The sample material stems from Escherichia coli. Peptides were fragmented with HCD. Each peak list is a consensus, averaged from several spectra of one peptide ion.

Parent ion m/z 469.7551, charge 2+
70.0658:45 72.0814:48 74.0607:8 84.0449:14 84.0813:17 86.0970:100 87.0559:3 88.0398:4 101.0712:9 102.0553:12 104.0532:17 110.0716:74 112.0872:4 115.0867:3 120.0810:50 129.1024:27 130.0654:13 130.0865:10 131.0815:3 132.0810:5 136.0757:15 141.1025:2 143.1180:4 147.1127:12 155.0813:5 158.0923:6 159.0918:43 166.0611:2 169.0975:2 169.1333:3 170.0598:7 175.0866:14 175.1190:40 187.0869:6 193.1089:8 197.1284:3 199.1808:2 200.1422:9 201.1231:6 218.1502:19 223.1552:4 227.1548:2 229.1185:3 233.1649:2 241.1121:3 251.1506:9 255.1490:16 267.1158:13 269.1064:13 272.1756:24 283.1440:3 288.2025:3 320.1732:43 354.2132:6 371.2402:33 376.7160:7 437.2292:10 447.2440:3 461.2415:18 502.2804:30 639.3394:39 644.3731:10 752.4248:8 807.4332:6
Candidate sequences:
#1 WLHMPVR (99%)
Modified residues: none
Formula: C44H67N13O8S
Taxon: Escherichia coli
Residues the ladder does not order: P5-V6
Annotated peaks:
70.0658 45 imm(P)
72.0814 48 imm(V)
74.0607 8 unassigned
84.0449 14 unassigned
84.0813 17 unassigned
86.0970 100 imm(L/I)
87.0559 3 unassigned
88.0398 4 unassigned
101.0712 9 unassigned
102.0553 12 unassigned
104.0532 17 imm(M)
110.0716 74 imm(H)
112.0872 4 imm(R-NH3)
115.0867 3 unassigned
120.0810 50 unassigned
129.1024 27 unassigned
130.0654 13 unassigned
130.0865 10 unassigned
131.0815 3 unassigned
132.0810 5 unassigned
136.0757 15 unassigned
141.1025 2 unassigned
143.1180 4 unassigned
147.1127 12 unassigned
155.0813 5 unassigned
158.0923 6 y1-NH3
159.0918 43 imm(W)
166.0611 2 unassigned
169.0975 2 unassigned
169.1333 3 int. PV-CO
170.0598 7 unassigned
175.0866 14 unassigned
175.1190 40 y1
187.0869 6 unassigned
193.1089 8 unassigned
197.1284 3 int. PV
199.1808 2 unassigned
200.1422 9 unassigned
201.1231 6 unassigned
218.1502 19 unassigned
223.1552 4 int. LH-CO
227.1548 2 unassigned
229.1185 3 unassigned
233.1649 2 unassigned
241.1121 3 int. HM-CO
251.1506 9 int. LH
255.1490 16 unassigned
267.1158 13 unassigned
269.1064 13 int. HM
272.1756 24 a2
283.1440 3 unassigned
288.2025 3 unassigned
320.1732 43 y5++
354.2132 6 y3-NH3
371.2402 33 y3
376.7160 7 y6++
437.2292 10 b3
447.2440 3 unassigned
461.2415 18 precursor-NH3++
502.2804 30 y4
639.3394 39 y5
644.3731 10 unassigned
752.4248 8 y6
807.4332 6 unassigned